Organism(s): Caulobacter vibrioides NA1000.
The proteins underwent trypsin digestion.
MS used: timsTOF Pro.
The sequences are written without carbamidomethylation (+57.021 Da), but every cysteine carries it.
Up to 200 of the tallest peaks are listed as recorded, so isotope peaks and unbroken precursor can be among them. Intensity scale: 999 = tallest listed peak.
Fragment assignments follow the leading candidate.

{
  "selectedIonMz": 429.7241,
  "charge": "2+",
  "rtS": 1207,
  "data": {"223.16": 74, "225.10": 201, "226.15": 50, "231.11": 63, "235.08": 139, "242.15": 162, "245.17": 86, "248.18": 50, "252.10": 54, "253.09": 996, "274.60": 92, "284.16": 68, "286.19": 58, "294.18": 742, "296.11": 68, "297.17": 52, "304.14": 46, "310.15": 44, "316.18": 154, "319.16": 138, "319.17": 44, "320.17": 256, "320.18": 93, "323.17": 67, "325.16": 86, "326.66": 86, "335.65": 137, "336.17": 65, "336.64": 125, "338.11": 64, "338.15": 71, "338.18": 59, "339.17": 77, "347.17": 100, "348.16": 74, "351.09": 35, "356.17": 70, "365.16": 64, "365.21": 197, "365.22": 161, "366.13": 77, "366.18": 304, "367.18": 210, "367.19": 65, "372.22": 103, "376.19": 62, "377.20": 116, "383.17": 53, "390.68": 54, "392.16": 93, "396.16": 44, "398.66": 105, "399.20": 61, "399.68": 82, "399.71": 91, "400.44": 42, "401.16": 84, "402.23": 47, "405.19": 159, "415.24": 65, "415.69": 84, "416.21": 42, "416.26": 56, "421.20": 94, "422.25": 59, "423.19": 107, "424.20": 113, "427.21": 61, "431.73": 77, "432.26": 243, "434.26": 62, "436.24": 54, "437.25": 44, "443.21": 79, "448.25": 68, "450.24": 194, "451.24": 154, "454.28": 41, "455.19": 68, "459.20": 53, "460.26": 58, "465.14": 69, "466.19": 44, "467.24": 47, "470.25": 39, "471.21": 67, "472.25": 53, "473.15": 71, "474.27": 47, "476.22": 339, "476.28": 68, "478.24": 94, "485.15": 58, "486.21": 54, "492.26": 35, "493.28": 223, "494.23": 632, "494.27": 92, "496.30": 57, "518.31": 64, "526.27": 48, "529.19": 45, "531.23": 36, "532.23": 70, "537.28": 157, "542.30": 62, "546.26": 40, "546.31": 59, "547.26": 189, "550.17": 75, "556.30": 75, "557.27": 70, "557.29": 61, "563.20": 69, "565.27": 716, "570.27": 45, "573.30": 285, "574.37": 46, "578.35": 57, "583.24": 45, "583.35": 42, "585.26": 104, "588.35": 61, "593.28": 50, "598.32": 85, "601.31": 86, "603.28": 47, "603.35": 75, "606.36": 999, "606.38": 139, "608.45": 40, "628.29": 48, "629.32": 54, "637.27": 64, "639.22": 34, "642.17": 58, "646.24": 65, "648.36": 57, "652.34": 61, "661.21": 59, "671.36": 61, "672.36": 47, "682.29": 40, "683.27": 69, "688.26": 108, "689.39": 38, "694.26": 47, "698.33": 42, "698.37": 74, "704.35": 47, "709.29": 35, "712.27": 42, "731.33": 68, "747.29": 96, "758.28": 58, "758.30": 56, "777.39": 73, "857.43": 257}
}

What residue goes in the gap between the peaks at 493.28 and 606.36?
For a gap of 113.08, the match is leucine or isoleucine (L/I), with residue mass 113.08.

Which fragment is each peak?
y6+ = 606.36 | b2+ = 253.09 | y2+ = 294.18 | b6+ = 565.27 | b5+ = 494.23 | b5-H2O+ = 476.22 | b3+ = 366.18 | y5+ = 493.28 | a2+ = 225.10 | b6-H2O+ = 547.26 | internal LGA = 242.15 | y3+ = 365.22 | b4-H2O+ = 405.19 | a6+ = 537.28 | b2-H2O+ = 235.08 | b4+ = 423.19 | y7++ = 372.22 | internal GAAF = 347.17 | b3-H2O+ = 348.16 | a3+ = 338.18

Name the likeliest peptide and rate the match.
DHLGAAFK
Confidence: 90%
Runners-up: none found